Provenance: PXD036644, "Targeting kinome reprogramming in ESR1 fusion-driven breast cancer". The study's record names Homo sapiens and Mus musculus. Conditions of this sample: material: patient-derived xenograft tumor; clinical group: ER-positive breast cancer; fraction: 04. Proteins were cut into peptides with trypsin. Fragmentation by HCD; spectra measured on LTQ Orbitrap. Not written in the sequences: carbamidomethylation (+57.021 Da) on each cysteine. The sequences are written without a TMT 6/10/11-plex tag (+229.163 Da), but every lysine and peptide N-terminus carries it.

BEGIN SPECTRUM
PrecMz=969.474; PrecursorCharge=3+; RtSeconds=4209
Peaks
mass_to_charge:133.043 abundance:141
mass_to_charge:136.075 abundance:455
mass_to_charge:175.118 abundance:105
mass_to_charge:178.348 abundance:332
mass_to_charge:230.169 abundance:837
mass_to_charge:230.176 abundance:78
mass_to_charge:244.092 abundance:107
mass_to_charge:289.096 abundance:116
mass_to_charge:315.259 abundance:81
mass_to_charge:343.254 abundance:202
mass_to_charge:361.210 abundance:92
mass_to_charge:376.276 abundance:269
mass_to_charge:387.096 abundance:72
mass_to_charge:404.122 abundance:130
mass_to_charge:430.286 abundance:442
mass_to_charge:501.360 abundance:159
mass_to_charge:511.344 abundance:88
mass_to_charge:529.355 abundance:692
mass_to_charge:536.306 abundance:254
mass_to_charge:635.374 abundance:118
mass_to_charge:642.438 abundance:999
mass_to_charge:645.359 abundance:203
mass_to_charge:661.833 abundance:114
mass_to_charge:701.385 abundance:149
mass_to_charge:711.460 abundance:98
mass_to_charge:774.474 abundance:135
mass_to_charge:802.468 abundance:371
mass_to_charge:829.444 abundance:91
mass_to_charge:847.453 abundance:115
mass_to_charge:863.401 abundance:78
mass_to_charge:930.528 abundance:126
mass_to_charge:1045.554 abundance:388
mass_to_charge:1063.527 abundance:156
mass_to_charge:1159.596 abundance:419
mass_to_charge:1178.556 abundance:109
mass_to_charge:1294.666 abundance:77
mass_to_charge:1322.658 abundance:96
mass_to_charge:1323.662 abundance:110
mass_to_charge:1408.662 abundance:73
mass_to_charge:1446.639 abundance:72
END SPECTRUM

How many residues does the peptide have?
20 amino acid residues.

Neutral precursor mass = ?
2905.400 Da, found by subtracting 1.00728 from the m/z and multiplying the difference by 3.

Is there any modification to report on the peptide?
Yes, oxidation on M17.

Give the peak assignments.
642.438 [b4], 230.169 [tag ion], 529.355 [b3], 136.075 [immonium Y], 430.286 [b2], 1159.596 [b8], 1045.554 [b7], 802.468 [b5], 376.276 [y1], 536.306 [y2], 343.254 [b1], 501.360 [a3], 1063.527 [y7-CH4SO], 133.043 [immonium C(cam)], 774.474 [a5], 404.122 [internal-CQD], 930.528 [b6], 635.374 [y3], 289.096 [internal-CQ], 847.453 [y5-CH4SO], 1323.662 [b9 iso1], 1178.556 [y8-CH4SO], 244.092 [internal-QD], 1322.658 [b9], 511.344 [b3-H2O], 315.259 [a1], 1294.666 [a9]

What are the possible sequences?
- LSVLCQDNYLTQDSEEM[Oxidation]VCK (confidence 0.99)